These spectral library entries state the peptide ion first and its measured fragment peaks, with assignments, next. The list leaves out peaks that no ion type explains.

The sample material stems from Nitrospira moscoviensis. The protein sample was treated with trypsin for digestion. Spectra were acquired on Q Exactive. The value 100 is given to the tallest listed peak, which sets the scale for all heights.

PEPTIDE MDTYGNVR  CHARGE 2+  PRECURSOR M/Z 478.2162
72.081	28 "imm V"
74.060	11 "imm T"
104.053	36 "imm M"
112.087	8 "imm R-17"
136.075	100 "imm Y"
175.118	22 "y1"
219.079	8 "a2"
247.073	18 "b2"
445.251	18 "y4"
608.312	12 "y5"
709.358	16 "y6"
824.378	10 "y7"
ID confidence: firm, 99%